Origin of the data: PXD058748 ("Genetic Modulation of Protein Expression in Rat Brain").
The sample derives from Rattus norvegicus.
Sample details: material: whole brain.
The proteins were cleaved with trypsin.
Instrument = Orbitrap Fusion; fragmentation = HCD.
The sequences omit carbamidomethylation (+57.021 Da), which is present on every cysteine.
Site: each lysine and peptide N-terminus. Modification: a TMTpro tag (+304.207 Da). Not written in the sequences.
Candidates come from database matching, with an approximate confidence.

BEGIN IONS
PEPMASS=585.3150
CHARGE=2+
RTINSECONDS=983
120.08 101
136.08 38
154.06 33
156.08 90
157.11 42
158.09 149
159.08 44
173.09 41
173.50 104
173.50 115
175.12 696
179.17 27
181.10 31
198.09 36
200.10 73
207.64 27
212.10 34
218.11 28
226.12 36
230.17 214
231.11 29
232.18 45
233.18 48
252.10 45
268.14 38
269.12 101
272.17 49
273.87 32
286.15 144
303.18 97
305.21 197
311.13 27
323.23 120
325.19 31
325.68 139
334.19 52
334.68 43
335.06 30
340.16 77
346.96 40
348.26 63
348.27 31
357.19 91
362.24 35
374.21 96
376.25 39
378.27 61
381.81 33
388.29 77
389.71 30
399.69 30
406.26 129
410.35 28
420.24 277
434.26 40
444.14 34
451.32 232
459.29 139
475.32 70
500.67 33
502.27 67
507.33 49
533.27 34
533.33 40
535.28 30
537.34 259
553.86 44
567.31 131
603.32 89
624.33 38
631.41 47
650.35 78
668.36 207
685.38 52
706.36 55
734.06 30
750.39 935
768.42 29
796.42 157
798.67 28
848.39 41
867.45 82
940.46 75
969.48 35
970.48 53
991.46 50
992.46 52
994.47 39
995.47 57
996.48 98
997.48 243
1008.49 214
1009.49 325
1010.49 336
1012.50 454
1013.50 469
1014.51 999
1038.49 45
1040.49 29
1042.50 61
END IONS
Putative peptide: DFTQAQR, 99%
Mods: only the fixed ones
Elemental formula: C44[13C]7H81N13[15N]2O16
Mass error: -0.6 ppm
Matched intensity: 33%
Backbone bonds with an ion: 6 of 6
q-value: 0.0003
Source protein: Reelin (Reln, P58751)
Location: 3383-3389
Taxon: Rattus norvegicus
Order taken from the database: none
Peak identities:
y6 750.39
y1 175.12
b1 420.24
b3 668.36
cleaved tag 305.21
b4 796.42
y1-NH3 158.09
y2-NH3 286.15
b2 567.31
Imm-F 120.08
y2 303.18
y3 374.21
y3-NH3 357.19
y5 603.32
b5 867.45
b3-H2O 650.35
y4 502.27
y1-H2O 157.11
a4 768.42